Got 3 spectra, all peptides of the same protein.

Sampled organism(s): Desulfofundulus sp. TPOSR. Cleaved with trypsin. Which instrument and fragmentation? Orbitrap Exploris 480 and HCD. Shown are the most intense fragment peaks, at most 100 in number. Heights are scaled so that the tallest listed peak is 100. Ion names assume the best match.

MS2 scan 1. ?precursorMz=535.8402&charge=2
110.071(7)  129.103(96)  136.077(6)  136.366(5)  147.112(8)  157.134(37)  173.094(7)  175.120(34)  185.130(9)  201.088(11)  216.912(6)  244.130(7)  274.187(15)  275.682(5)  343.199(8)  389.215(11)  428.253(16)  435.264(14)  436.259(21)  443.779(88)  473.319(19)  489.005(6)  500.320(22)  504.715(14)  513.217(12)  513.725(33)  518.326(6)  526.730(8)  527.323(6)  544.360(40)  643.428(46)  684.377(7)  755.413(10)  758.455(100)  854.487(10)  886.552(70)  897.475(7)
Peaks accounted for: 175.12 y1 +R, 473.32 y4 +GIK, 544.36 y5 +A, 643.43 y6 +V, 758.46 y7 +D, 886.55 y8 +K, 443.78 y8++, 500.32 y9++ +I, 185.13 b2 +AI, 428.25 b4 +KD, 527.32 b5 +V, 435.26 y8-NH3++, 157.13 a2, 244.13 int KD, 343.20 int KDV
Assignment: AIKDVAGIKR
How sure: 99%
Other possibilities: none found

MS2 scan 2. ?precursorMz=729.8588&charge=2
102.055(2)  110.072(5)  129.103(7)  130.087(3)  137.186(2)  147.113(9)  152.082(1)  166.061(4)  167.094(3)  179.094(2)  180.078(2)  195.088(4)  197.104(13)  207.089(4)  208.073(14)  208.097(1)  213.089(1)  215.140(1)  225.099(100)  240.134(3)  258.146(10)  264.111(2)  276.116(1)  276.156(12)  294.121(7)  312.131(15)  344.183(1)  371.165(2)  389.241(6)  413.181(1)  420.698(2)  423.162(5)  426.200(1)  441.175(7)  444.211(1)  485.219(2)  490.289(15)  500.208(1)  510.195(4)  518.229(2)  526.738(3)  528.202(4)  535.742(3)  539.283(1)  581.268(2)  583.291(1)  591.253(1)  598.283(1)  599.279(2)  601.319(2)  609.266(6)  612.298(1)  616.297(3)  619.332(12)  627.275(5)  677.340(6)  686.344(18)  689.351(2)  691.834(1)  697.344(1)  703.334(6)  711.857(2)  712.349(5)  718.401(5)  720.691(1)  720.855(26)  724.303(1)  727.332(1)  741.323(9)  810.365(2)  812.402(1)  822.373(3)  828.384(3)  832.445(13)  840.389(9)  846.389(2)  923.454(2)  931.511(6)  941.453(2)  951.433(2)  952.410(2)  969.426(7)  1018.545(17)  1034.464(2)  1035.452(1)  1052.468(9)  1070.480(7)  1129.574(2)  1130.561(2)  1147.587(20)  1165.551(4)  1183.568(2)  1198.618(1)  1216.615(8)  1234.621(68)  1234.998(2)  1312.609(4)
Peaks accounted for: 147.11 y1 +K, 276.16 y2 +E, 389.24 y3 +I, 490.29 y4 +T, 619.33 y5 +E, 718.40 y6 +V, 832.45 y7 +N, 931.51 y8 +V, 1018.55 y9 +S, 1147.59 y10 +E, 1234.62 y11 +S, 686.34 y12++ +H, 225.10 b2 +SH, 312.13 b3 +S, 441.18 b4 +E, 528.20 b5 +S, 627.28 b6 +V, 741.32 b7 +N, 371.17 b7++, 840.39 b8 +V, 420.70 b8++, 969.43 b9 +E, 485.22 b9++, 1070.48 b10 +T, 535.74 b10++, 1183.57 b11 +I, 1312.61 b12 +E, 129.10 y1-H2O, 130.09 y1-NH3, 258.15 y2-H2O, 601.32 y5-H2O, 1129.57 y10-H2O, 1130.56 y10-NH3, 1216.62 y11-H2O, 677.34 y12-H2O++, 207.09 b2-H2O, 294.12 b3-H2O, 423.16 b4-H2O, 510.20 b5-H2O, 609.27 b6-H2O, 822.37 b8-H2O, 952.41 b9-NH3, 1052.47 b10-H2O, 526.74 b10-H2O++, 1165.55 b11-H2O, 197.10 a2, 413.18 a4, 599.28 a6, 720.86 parent-H2O++, 215.14 int TI, 344.18 int ETI, 444.21 int NVET, 102.06 Imm-E, 110.07 Imm-H
Assignment: SHSESVNVETIEK
How sure: 99%
Other possibilities: none found

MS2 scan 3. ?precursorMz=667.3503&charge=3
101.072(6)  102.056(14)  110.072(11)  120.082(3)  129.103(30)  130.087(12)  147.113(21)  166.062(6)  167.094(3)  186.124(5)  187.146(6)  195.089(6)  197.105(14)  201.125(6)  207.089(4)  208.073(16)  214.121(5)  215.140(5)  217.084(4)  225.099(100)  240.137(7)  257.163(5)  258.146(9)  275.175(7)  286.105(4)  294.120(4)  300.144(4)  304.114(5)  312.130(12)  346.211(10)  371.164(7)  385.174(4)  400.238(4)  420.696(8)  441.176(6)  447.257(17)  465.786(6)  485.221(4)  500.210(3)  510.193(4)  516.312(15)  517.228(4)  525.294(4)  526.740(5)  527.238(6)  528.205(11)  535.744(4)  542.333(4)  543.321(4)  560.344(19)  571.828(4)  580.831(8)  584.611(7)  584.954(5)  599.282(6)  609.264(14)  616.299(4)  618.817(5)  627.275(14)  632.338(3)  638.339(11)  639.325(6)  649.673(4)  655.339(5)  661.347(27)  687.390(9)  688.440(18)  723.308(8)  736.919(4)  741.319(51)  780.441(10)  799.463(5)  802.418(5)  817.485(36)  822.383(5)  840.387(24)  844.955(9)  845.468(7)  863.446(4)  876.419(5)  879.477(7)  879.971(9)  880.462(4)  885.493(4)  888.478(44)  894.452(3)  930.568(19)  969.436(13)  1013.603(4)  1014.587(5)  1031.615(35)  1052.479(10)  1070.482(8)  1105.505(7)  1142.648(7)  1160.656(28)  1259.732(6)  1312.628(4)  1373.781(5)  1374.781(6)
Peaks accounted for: 147.11 y1 +K, 275.18 y2 +Q, 346.21 y3 +A, 447.26 y4 +T, 560.34 y5 +L, 688.44 y6 +K, 817.49 y7 +E, 930.57 y8 +I, 465.79 y8++, 1031.62 y9 +T, 516.31 y9++, 1160.66 y10 +E, 580.83 y10++, 1259.73 y11 +V, 1373.78 y12 +N, 687.39 y12++, 736.92 y13++ +V, 780.44 y14++ +S, 844.96 y15++ +E, 888.48 y16++ +S, 638.34 y17+++ +H, 225.10 b2 +SH, 312.13 b3 +S, 441.18 b4 +E, 528.21 b5 +S, 627.28 b6 +V, 741.32 b7 +N, 371.16 b7++, 840.39 b8 +V, 420.70 b8++, 969.44 b9 +E, 485.22 b9++, 1070.48 b10 +T, 535.74 b10++, 1312.63 b12 +IE, 863.45 b16++, 129.10 y1-H2O, 130.09 y1-NH3, 257.16 y2-H2O, 258.15 y2-NH3, 542.33 y5-H2O, 543.32 y5-NH3, 799.46 y7-H2O, 400.24 y7-H2O++, 1013.60 y9-H2O, 1014.59 y9-NH3, 1142.65 y10-H2O, 571.83 y10-H2O++, 879.48 y16-H2O++, 879.97 y16-NH3++, 207.09 b2-H2O, 294.12 b3-H2O, 510.19 b5-H2O, 609.26 b6-H2O, 723.31 b7-H2O, 822.38 b8-H2O, 1052.48 b10-H2O, 526.74 b10-H2O++, 527.24 b10-NH3++, 197.11 a2, 500.21 a5, 599.28 a6, 661.35 parent-H2O+++, 186.12 int VN-CO, 187.15 int TI-CO, 214.12 int VN, 215.14 int TI, 217.08 int SE, 286.11 int SES-H2O, 304.11 int SES, 101.07 Imm-Q, 102.06 Imm-E, 110.07 Imm-H, 1374.78 y12 iso1
Assignment: SHSESVNVETIEKLTAQK
How sure: 99%
Other possibilities: none found

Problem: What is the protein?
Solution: Aspartate-semialdehyde dehydrogenase (asd, A0A1M6B6U7, Desulfofundulus thermosubterraneus).

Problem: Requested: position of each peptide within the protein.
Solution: AIKDVAGIKR (137-146), SHSESVNVETIEK (238-250), SHSESVNVETIEKLTAQK (238-255).

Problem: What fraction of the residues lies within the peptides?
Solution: Coverage: 28 of 338 residues, 8%.